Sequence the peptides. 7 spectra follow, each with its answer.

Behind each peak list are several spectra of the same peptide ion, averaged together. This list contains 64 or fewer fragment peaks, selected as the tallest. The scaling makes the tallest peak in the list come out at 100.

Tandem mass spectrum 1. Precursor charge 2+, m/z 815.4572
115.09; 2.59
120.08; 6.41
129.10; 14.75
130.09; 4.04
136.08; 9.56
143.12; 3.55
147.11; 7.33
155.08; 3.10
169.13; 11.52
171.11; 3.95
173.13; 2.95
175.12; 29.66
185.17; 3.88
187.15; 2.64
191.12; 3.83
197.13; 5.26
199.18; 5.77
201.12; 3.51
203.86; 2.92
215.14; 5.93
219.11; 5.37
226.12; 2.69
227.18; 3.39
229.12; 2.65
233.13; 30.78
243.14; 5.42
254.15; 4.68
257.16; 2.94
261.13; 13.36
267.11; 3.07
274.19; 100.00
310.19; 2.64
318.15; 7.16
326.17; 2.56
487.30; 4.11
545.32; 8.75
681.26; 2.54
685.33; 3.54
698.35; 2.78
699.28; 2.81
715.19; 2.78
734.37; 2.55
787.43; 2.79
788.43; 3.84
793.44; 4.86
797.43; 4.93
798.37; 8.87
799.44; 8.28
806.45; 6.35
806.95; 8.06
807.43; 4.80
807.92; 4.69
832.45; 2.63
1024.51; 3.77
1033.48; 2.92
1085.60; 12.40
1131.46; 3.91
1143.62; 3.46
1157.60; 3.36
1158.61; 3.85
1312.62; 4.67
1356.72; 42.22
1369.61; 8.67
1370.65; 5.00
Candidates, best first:
#1 AFLGRPVTGQTLDVR - 90%
Mods: none
Calculated mass: 1628.8998 Da
Residues the ladder does not order: A1-F2, L3-R5, P6-T8, G9-D13
Labelled peaks:
m/z 175.12: y1+
m/z 274.19: y2+
m/z 788.43: y7+
m/z 1085.60: y10+
m/z 219.11: b2+
m/z 545.32: b5+
m/z 1356.72: b13+
m/z 257.16: y2-NH3+
m/z 191.12: a2+
m/z 806.45: p-H2O++
m/z 806.95: p-NH3++
m/z 143.12: internal LG-CO
m/z 169.13: internal PV-CO
m/z 171.11: internal LG
m/z 173.13: internal VT-CO
m/z 187.15: internal TL-CO
m/z 197.13: internal PV
m/z 201.12: internal VT
m/z 215.14: internal TL
m/z 229.12: internal LD
m/z 120.08: imm(F)

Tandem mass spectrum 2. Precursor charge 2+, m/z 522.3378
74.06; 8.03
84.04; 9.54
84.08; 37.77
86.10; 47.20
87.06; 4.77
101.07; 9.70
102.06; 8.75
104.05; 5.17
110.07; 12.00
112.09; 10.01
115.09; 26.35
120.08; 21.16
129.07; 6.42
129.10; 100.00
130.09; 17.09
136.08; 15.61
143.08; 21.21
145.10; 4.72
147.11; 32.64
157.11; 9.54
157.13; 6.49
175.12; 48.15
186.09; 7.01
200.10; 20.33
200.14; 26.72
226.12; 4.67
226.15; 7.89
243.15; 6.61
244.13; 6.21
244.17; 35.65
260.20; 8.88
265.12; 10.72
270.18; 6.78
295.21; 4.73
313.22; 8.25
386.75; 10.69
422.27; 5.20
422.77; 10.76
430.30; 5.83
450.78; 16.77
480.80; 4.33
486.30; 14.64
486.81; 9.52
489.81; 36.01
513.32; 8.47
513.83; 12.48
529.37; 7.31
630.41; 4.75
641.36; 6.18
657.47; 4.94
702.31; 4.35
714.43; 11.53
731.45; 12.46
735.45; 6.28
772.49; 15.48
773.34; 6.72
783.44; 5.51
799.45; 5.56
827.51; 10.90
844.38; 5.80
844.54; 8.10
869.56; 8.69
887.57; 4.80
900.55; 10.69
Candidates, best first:
#1 AKITSLVRR - 99%
Mods: none
Calculated mass: 1042.6611 Da
Residues the ladder does not order: A1-K2, S5-R8
Labelled peaks:
m/z 175.12: y1+
m/z 630.41: y5+
m/z 731.45: y6+
m/z 844.54: y7+
m/z 422.77: y7++
m/z 200.14: b2+
m/z 313.22: b3+
m/z 869.56: b8+
m/z 157.11: y1-H2O+
m/z 714.43: y6-NH3+
m/z 827.51: y7-NH3+
m/z 295.21: b3-H2O+
m/z 513.83: p-NH3++
m/z 74.06: imm(T)
m/z 84.08: imm(K-NH3)
m/z 86.10: imm(L/I)
m/z 112.09: imm(R-NH3)

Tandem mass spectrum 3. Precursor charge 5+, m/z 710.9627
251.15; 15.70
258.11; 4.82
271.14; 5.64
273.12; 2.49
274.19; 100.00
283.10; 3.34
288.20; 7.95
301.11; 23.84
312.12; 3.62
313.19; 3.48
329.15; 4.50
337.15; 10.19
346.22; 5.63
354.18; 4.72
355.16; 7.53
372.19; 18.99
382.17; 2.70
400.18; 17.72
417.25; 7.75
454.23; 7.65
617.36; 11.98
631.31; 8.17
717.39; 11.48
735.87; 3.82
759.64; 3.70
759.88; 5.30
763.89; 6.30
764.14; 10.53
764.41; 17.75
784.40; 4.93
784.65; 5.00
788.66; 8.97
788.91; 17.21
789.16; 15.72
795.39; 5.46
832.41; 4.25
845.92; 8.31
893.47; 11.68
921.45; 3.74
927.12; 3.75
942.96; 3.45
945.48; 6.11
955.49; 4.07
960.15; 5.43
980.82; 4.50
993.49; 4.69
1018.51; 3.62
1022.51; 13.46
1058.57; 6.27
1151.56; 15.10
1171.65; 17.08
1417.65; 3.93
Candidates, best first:
#1 ADNVVLENGGRLDVLTGHTATNTRVDDGGTLDVR - 90%
Mods: none
Calculated mass: 3549.7772 Da
Residues the ladder does not order: A1-N3, V5-L15, G17-H18, T21-D26, G28-D32, V33-R34
Labelled peaks:
m/z 274.19: y2+
m/z 717.39: y7+
m/z 832.41: y8+
m/z 759.88: y14++
m/z 795.39: y15++
m/z 845.92: y16++
m/z 942.96: y18++
m/z 993.49: y19++
m/z 301.11: b3+
m/z 400.18: b4+
m/z 372.19: y3-NH3+
m/z 283.10: b3-H2O+
m/z 382.17: b4-H2O+
m/z 273.12: a3+
m/z 313.19: internal NVV
m/z 329.15: internal DNV

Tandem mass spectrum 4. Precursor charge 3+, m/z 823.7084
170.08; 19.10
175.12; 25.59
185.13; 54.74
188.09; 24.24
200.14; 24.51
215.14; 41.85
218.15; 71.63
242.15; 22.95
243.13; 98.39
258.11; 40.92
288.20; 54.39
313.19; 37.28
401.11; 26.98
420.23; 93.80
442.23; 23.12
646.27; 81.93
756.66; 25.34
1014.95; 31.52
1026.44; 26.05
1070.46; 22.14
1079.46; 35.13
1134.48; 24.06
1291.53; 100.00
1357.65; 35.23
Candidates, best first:
#1 ALQEC[Carbamidomethyl]MQHNFSVFREGDAMAK - 90%
Mods: carbamidomethylation on C5
Calculated mass: 2468.1035 Da
Residues the ladder does not order: A1-L2, C5-N9, F10-D17, A18-M19, A20-K21
Labelled peaks:
m/z 218.15: y2+
m/z 420.23: y4+
m/z 1357.65: y12+
m/z 185.13: b2+
m/z 313.19: b3+
m/z 442.23: b4+
m/z 200.14: y2-H2O+
m/z 1070.46: y18-NH3++
m/z 1134.48: y19-NH3++

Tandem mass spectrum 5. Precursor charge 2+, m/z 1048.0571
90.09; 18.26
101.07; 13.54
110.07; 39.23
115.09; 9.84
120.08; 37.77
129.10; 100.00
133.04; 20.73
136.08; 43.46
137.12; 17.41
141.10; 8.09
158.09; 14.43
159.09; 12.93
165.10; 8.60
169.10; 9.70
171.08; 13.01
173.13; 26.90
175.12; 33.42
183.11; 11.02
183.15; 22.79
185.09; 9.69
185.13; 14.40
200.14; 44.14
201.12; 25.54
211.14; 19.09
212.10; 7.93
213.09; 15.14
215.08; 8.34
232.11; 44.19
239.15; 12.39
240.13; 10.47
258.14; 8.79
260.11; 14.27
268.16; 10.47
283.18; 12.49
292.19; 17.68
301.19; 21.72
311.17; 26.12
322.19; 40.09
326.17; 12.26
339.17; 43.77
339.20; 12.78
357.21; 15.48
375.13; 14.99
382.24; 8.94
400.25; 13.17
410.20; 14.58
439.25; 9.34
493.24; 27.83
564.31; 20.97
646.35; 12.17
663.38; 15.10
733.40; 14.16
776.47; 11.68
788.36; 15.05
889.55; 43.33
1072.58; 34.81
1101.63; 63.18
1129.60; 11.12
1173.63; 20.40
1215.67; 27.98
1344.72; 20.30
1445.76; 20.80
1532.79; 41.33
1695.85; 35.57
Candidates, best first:
#1 AKTVYSTENPDLLVLEFR - 99%
Mods: none
Calculated mass: 2094.0997 Da
Residues the ladder does not order: A1-K2, P10-D11, L15-E16
Labelled peaks:
m/z 175.12: y1+
m/z 322.19: y2+
m/z 564.31: y4+
m/z 663.38: y5+
m/z 776.47: y6+
m/z 889.55: y7+
m/z 1101.63: y9+
m/z 1215.67: y10+
m/z 1344.72: y11+
m/z 1445.76: y12+
m/z 1532.79: y13+
m/z 1695.85: y14+
m/z 200.14: b2+
m/z 301.19: b3+
m/z 400.25: b4+
m/z 158.09: y1-NH3+
m/z 646.35: y5-NH3+
m/z 183.11: b2-NH3+
m/z 283.18: b3-H2O+
m/z 382.24: b4-H2O+
m/z 173.13: internal TV-CO
m/z 185.09: internal PD-CO
m/z 201.12: internal TV
m/z 212.10: internal NP
m/z 213.09: internal PD
m/z 326.17: internal PDL
m/z 439.25: internal PDLL
m/z 120.08: imm(F)
m/z 136.08: imm(Y)

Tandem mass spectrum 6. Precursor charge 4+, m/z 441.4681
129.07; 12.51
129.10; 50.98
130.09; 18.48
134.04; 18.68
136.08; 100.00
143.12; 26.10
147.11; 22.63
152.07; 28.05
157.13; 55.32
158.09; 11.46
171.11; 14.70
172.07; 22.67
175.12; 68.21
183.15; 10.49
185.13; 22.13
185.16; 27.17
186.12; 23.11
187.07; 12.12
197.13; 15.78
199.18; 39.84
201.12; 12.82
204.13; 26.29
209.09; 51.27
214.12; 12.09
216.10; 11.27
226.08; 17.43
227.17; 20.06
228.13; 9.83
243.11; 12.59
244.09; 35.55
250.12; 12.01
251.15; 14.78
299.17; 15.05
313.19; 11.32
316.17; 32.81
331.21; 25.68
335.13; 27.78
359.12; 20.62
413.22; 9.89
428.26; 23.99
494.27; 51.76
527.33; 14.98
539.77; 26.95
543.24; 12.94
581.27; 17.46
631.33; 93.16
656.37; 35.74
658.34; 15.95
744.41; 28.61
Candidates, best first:
#1 AINEDAAGNYIHYGVR - 99%
Mods: none
Calculated mass: 1761.8434 Da
Residues the ladder does not order: A1-I2, E4-D5, G8-Y10, G14-V15
Labelled peaks:
m/z 175.12: y1+
m/z 331.21: y3+
m/z 494.27: y4+
m/z 631.33: y5+
m/z 316.17: y5++
m/z 744.41: y6+
m/z 539.77: y9++
m/z 185.13: b2+
m/z 299.17: b3+
m/z 543.24: b5+
m/z 158.09: y1-NH3+
m/z 157.13: a2+
m/z 129.07: internal AG
m/z 172.07: internal GN
m/z 187.07: internal DA
m/z 216.10: internal NE-CO
m/z 226.08: internal NE-H2O
m/z 228.13: internal IN
m/z 243.11: internal AGN
m/z 244.09: internal NE
m/z 251.15: internal IH
m/z 335.13: internal GNY
m/z 359.12: internal NED
m/z 136.08: imm(Y)

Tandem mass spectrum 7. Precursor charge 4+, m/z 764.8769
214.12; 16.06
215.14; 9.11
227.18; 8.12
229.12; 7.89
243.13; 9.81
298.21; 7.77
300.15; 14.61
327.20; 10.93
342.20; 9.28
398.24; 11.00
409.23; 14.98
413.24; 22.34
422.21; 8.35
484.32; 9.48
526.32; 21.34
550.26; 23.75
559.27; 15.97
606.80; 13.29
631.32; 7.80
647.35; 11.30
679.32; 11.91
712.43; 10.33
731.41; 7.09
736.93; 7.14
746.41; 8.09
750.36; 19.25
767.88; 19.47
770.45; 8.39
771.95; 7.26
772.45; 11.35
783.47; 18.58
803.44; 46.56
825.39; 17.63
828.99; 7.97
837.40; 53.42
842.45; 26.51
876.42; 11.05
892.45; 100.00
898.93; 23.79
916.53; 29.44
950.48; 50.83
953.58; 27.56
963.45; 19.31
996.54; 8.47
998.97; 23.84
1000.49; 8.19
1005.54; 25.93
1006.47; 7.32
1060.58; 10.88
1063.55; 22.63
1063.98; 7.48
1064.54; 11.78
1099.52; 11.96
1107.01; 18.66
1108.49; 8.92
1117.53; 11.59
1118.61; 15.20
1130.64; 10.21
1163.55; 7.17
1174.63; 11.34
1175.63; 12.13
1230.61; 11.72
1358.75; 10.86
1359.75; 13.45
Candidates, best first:
#1 AAALALGYLSEAEFDSWVRPEQMVGSMK - 90%
Mods: none
Calculated mass: 3055.4783 Da
Residues the ladder does not order: L6-Y8, S10-E11, S16-W17, V18-R19, P20-V24, G25-K28
Labelled peaks:
m/z 422.21: y4+
m/z 1006.47: y9+
m/z 631.32: y11++
m/z 767.88: y13++
m/z 825.39: y14++
m/z 898.93: y15++
m/z 963.45: y16++
m/z 998.97: y17++
m/z 1107.01: y19++
m/z 1163.55: y20++
m/z 214.12: b3+
m/z 327.20: b4+
m/z 398.24: b5+
m/z 731.41: b8+

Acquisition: The sample material stems from Escherichia coli. Fragmentation was carried out by HCD.